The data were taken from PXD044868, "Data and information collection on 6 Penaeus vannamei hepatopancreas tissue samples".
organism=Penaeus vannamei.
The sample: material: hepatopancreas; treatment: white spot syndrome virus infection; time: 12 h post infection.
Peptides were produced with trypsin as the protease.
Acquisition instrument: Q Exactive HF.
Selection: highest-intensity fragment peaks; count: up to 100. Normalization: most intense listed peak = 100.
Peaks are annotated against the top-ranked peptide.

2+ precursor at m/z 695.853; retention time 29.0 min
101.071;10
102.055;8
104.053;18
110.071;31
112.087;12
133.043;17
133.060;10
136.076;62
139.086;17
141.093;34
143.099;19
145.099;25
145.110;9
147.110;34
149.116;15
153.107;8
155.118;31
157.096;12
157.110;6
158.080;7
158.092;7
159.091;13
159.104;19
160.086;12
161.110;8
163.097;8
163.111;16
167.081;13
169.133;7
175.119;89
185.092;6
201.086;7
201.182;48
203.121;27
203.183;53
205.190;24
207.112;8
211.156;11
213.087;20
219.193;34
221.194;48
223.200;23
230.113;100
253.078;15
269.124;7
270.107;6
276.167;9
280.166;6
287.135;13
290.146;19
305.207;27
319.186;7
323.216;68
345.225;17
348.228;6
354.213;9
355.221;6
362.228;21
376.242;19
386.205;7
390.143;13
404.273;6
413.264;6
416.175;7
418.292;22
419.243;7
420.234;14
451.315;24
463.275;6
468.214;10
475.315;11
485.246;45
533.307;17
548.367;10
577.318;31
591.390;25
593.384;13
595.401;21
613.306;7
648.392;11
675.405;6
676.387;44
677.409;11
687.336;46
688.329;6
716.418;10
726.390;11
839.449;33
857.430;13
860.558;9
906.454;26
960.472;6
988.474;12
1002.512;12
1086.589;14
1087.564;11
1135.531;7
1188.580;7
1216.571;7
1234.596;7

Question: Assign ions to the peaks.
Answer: y1 = 175.119, y7 = 906.454, y9 = 1135.531, y10 = 1234.596, b4 = 485.246, b5 = 613.306, b6 = 726.390, b7 = 857.430, b8 = 988.474, y1-H2O = 157.110, y1-NH3 = 158.092, y2-NH3 = 287.135, y3-NH3 = 386.205, a8 = 960.472, precursor-NH3++ = 687.336, Q immonium = 101.071, E immonium = 102.055, M immonium = 104.053, R-NH3 immonium = 112.087

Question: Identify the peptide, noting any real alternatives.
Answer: RVNDQLMMVER - almost certain, 99%